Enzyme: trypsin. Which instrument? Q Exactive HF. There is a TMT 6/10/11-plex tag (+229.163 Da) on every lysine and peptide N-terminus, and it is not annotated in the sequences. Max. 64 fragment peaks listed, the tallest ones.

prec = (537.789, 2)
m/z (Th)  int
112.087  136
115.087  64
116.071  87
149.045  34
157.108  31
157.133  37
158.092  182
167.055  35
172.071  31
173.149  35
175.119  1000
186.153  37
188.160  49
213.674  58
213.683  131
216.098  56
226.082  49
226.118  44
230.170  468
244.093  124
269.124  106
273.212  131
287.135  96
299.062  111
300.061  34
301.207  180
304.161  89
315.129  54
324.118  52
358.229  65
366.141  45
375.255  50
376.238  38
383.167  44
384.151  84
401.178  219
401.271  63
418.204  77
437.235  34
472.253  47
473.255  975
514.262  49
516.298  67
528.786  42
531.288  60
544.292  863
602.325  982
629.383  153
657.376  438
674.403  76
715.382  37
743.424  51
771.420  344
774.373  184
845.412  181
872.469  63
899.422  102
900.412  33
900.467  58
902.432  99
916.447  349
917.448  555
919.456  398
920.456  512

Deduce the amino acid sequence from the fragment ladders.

For the precursor at m/z 537.789 in charge state 2+, the neutral mass is 1073.563 Da.

Here is the y series, read from the C-terminus and starting from water plus a proton (19.018):
y1 175.119: +156.101 = R
y2 304.161: +129.042 = E
y3 418.204: +114.043 = N
y4 531.288: +113.084 = L/I
y5 602.325: +71.037 = A
y7 774.373: +172.048 = possibly D + G (order not shown)
Difference between MH+ and the last y ion: 300.20 = A with the terminal +229.16

From the N-terminus, the b series, with one proton (1.007) as its origin:
b1 301.207: +300.200 = A with the terminal +229.16
b2 358.229: +57.022 = G
b3 473.255: +115.026 = D
b4 544.292: +71.037 = A
b5 657.376: +113.084 = L/I
b6 771.420: +114.044 = N
b7 900.467: +129.047 = E
From the final b ion to the full peptide (MH+, water subtracted): 156.09 = R

Record: peptide AGDALNER, matched; mass 1073.567 Da, calculated. The ladders do not distinguish L from I.

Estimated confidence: 99%
Ions assigned: 112.087 is Imm-R-NH3, 157.108 is y1-H2O, 158.092 is y1-NH3, 175.119 is y1, 216.098 is internal-NE-CO, 226.082 is internal-NE-H2O, 230.170 is cleaved tag, 244.093 is internal-NE, 273.212 is a1, 287.135 is y2-NH3, 301.207 is b1, 304.161 is y2, 358.229 is b2, 401.178 is y3-NH3, 418.204 is y3, 473.255 is b3, 514.262 is y4-NH3, 516.298 is a4, 528.786 is precursor-H2O++, 531.288 is y4, 544.292 is b4, 602.325 is y5, 629.383 is a5, 657.376 is b5, 743.424 is a6, 771.420 is b6, 774.373 is y7, 872.469 is a7, 900.467 is b7